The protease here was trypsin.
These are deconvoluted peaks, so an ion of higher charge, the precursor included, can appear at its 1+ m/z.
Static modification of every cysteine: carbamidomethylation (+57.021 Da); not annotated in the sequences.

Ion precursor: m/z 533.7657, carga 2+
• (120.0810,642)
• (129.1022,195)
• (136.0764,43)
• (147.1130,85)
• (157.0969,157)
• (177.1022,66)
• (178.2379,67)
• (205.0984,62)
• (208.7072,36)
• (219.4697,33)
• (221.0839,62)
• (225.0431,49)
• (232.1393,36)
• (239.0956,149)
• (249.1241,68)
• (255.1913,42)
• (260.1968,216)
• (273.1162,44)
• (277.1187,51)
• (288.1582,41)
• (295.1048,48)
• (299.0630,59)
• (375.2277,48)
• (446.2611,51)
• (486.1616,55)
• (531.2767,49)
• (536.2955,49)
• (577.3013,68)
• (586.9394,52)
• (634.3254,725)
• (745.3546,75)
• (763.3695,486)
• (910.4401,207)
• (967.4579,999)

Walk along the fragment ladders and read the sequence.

Neutral precursor mass: 1065.517 Da, from m/z 533.7657 at charge 2+.

y ions: C-terminus first, starting mass water plus a proton (19.018):
y1 147.1130: +128.0952 = K
y2 260.1968: +113.0838 = L/I
y3 375.2277: +115.0309 = D
y4 446.2611: +71.0334 = A
y5 577.3013: +131.0402 = M
y6 634.3254: +57.0241 = G
y7 763.3695: +129.0441 = E
y8 910.4401: +147.0706 = F
y9 967.4579: +57.0178 = G
Delta (MH+ - last y): 99.07 = V

Spectrum assigned to VGFEGMADLK (calc. 1065.516 Da). The steps do not tell L from I, so the letters chosen there are not shown by the ladders.

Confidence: firm
Fragment assignments: 120.0810 imm(F); 129.1022 a(2); 147.1130 y(1); 157.0969 b(2); 177.1022 internal GF-CO; 205.0984 internal GF; 249.1241 internal FE-CO; 260.1968 y(2); 277.1187 internal FE; 375.2277 y(3); 446.2611 y(4); 577.3013 y(5); 634.3254 y(6); 745.3546 y(7)-H2O; 763.3695 y(7); 910.4401 y(8); 967.4579 y(9)